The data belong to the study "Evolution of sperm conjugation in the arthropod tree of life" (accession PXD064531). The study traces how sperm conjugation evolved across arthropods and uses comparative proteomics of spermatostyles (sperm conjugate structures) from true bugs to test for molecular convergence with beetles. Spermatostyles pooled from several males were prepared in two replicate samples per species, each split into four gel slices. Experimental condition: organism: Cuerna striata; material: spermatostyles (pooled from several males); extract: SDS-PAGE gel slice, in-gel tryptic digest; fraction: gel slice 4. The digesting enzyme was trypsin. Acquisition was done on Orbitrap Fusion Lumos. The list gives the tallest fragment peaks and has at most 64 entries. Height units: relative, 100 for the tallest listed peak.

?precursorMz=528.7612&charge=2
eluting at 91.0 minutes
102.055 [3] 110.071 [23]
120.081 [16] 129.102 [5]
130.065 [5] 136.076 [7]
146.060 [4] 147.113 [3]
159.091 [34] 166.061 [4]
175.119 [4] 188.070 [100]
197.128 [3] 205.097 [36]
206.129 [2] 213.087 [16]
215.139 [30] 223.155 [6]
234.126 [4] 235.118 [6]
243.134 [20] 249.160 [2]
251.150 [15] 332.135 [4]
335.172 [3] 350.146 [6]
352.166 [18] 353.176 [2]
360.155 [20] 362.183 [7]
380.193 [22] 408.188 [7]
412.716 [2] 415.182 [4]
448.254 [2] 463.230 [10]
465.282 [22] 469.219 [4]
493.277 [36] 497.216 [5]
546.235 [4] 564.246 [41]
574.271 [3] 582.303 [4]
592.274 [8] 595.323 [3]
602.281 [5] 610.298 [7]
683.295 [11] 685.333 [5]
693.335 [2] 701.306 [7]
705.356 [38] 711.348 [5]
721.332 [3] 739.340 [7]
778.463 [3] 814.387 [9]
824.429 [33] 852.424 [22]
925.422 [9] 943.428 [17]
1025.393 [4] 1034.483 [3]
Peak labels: 102.055 (immonium E); 110.071 (immonium H); 120.081 (immonium F); 159.091 (immonium W); 205.097 (y1); 213.087 (internal-PD); 215.139 (a2); 223.155 (internal-IH-CO); 235.118 (internal-HP); 243.134 (b2); 251.150 (internal-IH); 350.146 (internal-HPD); 352.166 (y2); 360.155 (internal-PDF); 362.183 (internal-EIH-H2O); 380.193 (internal-EIH); 463.230 (internal-IHPD); 465.282 (a4); 493.277 (b4); 497.216 (internal-HPDF); 546.235 (y4-H2O); 564.246 (y4); 683.295 (y5-H2O); 701.306 (y5); 705.356 (b6); 814.387 (y6); 824.429 (a7); 852.424 (b7); 925.422 (y7-H2O); 943.428 (y7)
Peptide: LEIHPDFW
Assignment confidence: high, 99%
Elemental formula: C52H69N11O13
Calculated monoisotopic mass: 1055.5076 Da
Precursor error: +0.2 ppm
Bond coverage: 6 of 7
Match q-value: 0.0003
Precursor neutral mass: 1055.508 Da
Order taken from the database: P5-D6